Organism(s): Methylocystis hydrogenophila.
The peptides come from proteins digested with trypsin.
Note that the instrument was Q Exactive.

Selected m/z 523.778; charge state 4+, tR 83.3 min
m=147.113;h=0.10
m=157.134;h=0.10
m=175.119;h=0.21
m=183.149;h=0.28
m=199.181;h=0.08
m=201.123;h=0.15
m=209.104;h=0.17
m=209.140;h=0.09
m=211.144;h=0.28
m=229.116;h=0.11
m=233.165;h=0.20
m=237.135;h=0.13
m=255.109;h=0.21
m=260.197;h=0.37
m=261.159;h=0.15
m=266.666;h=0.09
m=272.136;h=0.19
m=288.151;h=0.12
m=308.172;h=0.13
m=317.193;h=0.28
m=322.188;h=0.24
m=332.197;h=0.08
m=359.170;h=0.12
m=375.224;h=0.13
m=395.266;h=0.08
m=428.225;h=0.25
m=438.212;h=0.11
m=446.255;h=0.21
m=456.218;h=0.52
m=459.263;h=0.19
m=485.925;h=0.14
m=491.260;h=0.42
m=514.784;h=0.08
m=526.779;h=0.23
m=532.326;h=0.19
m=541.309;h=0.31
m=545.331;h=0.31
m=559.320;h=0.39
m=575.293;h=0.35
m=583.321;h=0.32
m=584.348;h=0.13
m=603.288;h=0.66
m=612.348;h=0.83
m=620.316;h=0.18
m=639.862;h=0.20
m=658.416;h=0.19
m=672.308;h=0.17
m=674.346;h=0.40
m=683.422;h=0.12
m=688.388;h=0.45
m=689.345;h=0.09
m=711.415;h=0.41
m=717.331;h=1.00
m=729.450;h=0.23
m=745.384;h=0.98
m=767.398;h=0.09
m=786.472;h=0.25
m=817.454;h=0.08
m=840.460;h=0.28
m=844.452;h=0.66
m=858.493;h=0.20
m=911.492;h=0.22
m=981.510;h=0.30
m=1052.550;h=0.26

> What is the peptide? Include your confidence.
DRPSFNPLIAHVADLEAAR
Posterior probability: 99%

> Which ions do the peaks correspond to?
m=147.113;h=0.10 n/a
m=157.134;h=0.10 n/a
m=175.119;h=0.21 y(1)
m=183.149;h=0.28 internal PL-CO
m=199.181;h=0.08 n/a
m=201.123;h=0.15 internal DL-CO
m=209.104;h=0.17 internal AH
m=209.140;h=0.09 internal HV-CO
m=211.144;h=0.28 internal PL
m=229.116;h=0.11 internal DL
m=233.165;h=0.20 n/a
m=237.135;h=0.13 internal HV
m=255.109;h=0.21 b(2)-NH3
m=260.197;h=0.37 n/a
m=261.159;h=0.15 n/a
m=266.666;h=0.09 n/a
m=272.136;h=0.19 b(2)
m=288.151;h=0.12 n/a
m=308.172;h=0.13 internal AHV
m=317.193;h=0.28 y(3)
m=322.188;h=0.24 internal IAH
m=332.197;h=0.08 n/a
m=359.170;h=0.12 b(6)++
m=375.224;h=0.13 n/a
m=395.266;h=0.08 internal PLIA
m=428.225;h=0.25 y(4)-H2O
m=438.212;h=0.11 b(4)-H2O
m=446.255;h=0.21 n/a
m=456.218;h=0.52 b(4)
m=459.263;h=0.19 y(13)+++
m=485.925;h=0.14 n/a
m=491.260;h=0.42 y(9)++
m=514.784;h=0.08 n/a
m=526.779;h=0.23 y(10)++
m=532.326;h=0.19 internal PLIAH
m=541.309;h=0.31 y(5)-H2O
m=545.331;h=0.31 n/a
m=559.320;h=0.39 y(5)
m=575.293;h=0.35 a(5)
m=583.321;h=0.32 y(11)++
m=584.348;h=0.13 n/a
m=603.288;h=0.66 b(5)
m=612.348;h=0.83 n/a
m=620.316;h=0.18 n/a
m=639.862;h=0.20 y(12)++
m=658.416;h=0.19 n/a
m=672.308;h=0.17 n/a
m=674.346;h=0.40 y(6)
m=683.422;h=0.12 n/a
m=688.388;h=0.45 y(13)++
m=689.345;h=0.09 n/a
m=711.415;h=0.41 n/a
m=717.331;h=1.00 b(6)
m=729.450;h=0.23 n/a
m=745.384;h=0.98 y(7)
m=767.398;h=0.09 b(14)++
m=786.472;h=0.25 n/a
m=817.454;h=0.08 n/a
m=840.460;h=0.28 n/a
m=844.452;h=0.66 y(8)
m=858.493;h=0.20 n/a
m=911.492;h=0.22 n/a
m=981.510;h=0.30 y(9)
m=1052.550;h=0.26 y(10)